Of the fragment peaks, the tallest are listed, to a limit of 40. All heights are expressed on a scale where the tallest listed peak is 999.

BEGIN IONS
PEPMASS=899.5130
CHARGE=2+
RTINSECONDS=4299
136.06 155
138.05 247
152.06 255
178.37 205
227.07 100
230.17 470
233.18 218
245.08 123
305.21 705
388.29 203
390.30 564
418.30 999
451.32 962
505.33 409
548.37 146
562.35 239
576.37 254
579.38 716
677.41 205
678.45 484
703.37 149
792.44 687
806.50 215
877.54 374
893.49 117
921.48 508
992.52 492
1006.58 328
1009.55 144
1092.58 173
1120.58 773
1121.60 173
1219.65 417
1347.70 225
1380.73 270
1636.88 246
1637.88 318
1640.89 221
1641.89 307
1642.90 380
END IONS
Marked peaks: 227.07 (internal-DE-H2O); 245.08 (internal-DE); 305.21 (tag ion); 390.30 (a1); 418.30 (b1); 451.32 (y1); 505.33 (b2); 548.37 (a3); 562.35 (y2-NH3); 576.37 (b3); 579.38 (y2); 677.41 (b4); 678.45 (y3); 792.44 (b5); 806.50 (y4); 877.54 (y5); 893.49 (a6); 921.48 (b6); 992.52 (b7); 1006.58 (y6); 1092.58 (a8); 1120.58 (b8); 1219.65 (b9); 1347.70 (b10); 1380.73 (y10)
Likeliest peptide: [+304.2071]-ISATDEAQVQK[+304.2071]
Match confidence: 99%
Modified residues: a TMTpro tag on the N-terminus and a TMTpro tag on K11 | Formula: C65[13C]14H134N16[15N]4O26 | Cleavages seen: 10 of 10 | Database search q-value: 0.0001 | From protein: Carboxypeptidase A1 (Cpa1, Q7TPZ8) | Protein positions: 28-38 | Organism: Mus musculus

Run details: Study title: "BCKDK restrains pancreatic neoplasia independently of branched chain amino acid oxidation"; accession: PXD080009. Species of origin: Mus musculus. The sample: material: pancreas tissue; extract: phosphopeptide enrichment (Fe-NTA). Enzyme: trypsin. Instrument: Orbitrap Fusion Lumos; fragmentation: HCD.